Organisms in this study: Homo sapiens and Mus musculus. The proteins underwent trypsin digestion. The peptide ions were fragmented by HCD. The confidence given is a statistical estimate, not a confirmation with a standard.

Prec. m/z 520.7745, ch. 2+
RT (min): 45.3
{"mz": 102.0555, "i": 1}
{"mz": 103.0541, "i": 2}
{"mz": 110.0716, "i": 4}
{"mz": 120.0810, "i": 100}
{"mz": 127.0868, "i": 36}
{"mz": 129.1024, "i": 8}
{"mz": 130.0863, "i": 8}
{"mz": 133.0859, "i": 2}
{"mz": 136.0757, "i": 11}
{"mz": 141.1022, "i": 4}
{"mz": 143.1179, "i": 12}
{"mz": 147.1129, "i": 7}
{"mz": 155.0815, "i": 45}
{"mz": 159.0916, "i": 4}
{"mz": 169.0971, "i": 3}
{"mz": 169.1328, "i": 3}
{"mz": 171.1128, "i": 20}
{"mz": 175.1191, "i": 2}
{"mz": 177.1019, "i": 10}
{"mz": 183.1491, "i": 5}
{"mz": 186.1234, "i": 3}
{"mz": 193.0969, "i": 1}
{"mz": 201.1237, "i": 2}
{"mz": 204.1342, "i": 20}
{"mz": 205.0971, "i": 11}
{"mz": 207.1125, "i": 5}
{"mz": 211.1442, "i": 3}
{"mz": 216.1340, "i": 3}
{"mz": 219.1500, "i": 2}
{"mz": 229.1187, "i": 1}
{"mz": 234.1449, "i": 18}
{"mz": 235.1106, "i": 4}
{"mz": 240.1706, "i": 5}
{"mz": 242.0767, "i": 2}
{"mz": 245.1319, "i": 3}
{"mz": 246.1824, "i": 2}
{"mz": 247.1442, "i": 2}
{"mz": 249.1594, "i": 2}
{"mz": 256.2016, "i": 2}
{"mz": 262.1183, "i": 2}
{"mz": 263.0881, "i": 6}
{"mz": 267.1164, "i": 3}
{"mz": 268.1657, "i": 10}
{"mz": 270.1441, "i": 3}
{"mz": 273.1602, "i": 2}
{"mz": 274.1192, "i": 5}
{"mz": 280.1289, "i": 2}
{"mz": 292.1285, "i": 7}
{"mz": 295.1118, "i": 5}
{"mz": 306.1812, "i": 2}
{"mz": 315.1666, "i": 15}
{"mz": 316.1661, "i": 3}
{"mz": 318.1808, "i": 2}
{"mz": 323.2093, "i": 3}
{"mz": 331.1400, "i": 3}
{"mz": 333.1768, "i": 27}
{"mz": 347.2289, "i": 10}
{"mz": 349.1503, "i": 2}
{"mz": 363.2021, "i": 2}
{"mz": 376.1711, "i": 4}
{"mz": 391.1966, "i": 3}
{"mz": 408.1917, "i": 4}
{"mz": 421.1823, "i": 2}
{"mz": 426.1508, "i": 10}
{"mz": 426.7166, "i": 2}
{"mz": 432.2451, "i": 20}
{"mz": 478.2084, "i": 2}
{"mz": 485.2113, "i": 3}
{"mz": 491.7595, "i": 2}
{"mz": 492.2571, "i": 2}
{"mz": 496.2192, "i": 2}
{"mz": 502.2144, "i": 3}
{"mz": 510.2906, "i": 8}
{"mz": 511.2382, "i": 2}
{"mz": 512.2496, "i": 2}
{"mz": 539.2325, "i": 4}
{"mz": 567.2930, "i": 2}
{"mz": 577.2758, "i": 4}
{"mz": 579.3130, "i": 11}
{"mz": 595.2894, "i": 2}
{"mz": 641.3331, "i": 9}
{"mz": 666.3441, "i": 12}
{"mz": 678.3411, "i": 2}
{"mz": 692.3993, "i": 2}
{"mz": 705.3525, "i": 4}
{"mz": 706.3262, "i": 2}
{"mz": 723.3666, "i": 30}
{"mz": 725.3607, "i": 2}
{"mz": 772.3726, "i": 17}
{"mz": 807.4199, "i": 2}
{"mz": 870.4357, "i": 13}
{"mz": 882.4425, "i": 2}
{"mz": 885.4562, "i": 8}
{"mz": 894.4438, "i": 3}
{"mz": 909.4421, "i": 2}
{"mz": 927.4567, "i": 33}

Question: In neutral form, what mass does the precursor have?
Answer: Take the m/z, subtract 1.00728, multiply what remains by 2, and you get 1039.534 Da.

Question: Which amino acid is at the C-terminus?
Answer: K, lysine.

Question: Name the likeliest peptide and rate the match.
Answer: {"IGFGSFVE[Carbamidomethyl]K": 0.90}

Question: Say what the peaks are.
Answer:
120.08 → imm. F
129.10 → y1-H2O
130.09 → y1-NH3
143.12 → a2
147.11 → y1
171.11 → b2
177.10 → GF-CO internal
205.10 → GF internal
219.15 → FV-CO internal
247.14 → FV internal
262.12 → GFG internal
274.12 → FGS-H2O internal
292.13 → FGS internal
315.17 → y2-H2O
318.18 → b3
333.18 → y2
349.15 → GFGS internal
391.20 → GSFV internal
426.72 → y7-H2O(2+)
432.25 → y3
579.31 → y4
666.34 → y5
705.35 → y6-H2O
723.37 → y6
870.44 → y7
894.44 → b8
909.44 → y8-H2O
927.46 → y8